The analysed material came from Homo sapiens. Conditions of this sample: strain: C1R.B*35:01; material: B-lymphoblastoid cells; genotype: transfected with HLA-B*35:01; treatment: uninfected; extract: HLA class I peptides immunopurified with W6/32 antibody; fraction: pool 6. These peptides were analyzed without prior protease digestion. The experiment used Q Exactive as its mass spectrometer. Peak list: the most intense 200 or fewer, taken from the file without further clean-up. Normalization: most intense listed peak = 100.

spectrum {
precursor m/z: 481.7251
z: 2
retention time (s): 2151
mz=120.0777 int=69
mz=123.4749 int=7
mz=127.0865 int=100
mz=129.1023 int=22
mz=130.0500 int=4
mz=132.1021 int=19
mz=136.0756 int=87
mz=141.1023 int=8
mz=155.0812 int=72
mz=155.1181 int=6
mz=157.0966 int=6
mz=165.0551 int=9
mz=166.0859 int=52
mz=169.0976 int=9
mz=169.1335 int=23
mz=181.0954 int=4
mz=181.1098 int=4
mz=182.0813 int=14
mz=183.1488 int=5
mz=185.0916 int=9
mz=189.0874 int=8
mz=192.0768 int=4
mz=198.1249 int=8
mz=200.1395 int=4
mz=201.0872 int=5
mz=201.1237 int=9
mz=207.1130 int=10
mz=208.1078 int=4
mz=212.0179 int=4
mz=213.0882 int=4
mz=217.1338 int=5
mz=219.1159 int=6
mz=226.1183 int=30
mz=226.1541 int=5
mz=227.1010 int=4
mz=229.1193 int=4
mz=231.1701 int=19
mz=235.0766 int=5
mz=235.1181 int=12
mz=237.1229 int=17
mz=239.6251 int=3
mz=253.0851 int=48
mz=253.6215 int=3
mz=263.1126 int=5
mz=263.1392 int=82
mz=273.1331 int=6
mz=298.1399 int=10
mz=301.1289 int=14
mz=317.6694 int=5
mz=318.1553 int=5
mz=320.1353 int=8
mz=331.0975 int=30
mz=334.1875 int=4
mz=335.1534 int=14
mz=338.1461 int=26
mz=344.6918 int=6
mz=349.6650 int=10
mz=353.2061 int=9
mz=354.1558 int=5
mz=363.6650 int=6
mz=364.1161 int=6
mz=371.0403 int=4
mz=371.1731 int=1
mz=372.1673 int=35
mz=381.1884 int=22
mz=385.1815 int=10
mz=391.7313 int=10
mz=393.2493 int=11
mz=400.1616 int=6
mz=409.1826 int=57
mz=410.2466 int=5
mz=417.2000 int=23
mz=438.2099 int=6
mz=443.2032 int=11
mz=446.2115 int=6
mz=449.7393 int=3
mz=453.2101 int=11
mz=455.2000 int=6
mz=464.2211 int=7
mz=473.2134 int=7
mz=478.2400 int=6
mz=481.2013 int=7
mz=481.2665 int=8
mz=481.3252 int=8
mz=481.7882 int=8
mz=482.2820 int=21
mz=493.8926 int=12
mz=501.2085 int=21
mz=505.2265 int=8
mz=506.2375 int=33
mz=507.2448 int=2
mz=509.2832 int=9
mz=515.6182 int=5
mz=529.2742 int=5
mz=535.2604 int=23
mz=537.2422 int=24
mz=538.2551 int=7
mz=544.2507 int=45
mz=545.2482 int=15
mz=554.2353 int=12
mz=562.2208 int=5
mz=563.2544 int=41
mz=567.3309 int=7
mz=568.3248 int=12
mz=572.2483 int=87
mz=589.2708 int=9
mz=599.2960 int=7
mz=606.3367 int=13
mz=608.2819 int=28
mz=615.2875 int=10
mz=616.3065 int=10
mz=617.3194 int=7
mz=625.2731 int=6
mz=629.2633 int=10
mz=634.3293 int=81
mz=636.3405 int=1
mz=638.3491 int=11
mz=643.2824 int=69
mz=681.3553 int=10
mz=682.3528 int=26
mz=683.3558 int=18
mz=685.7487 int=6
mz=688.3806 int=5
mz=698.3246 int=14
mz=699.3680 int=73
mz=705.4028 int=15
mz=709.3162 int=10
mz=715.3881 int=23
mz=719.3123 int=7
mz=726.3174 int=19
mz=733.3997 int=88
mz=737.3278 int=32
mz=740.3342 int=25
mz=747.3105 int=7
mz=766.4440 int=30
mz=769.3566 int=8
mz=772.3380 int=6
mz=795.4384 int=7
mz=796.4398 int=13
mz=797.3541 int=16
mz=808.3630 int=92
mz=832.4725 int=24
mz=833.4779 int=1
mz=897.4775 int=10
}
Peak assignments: 166.0859 = y1, 237.1229 = y2, 537.2422 = y4, 608.2819 = y5, 737.3278 = y6, 808.3630 = y7, 453.2101 = y8^2, 155.0812 = b2, 226.1183 = b3, 563.2544 = b6, 726.3174 = b7, 363.6650 = b7^2, 797.3541 = b8, 719.3123 = y6-H2O, 208.1078 = b3-H2O, 127.0865 = a2, 198.1249 = a3, 535.2604 = a6, 698.3246 = a7, 769.3566 = a8, 473.2134 = prec-NH3^2, 298.1399 = internal PAE, 320.1353 = internal EAH-H2O, 338.1461 = internal EAH, 372.1673 = internal AHY, 409.1826 = internal AEAH, 443.2032 = internal AHYA, 501.2085 = internal EAHY, 506.2375 = internal PAEAH, 120.0777 = F immonium, 136.0756 = Y immonium, 507.2448 = internal PAEAH iso1
Proposed sequence: GPAEAHYAF - 99%
Mods: none; Molecular formula: C45H59N11O13; Mass error: +6.5 ppm; Cleavages seen: 8 of 8; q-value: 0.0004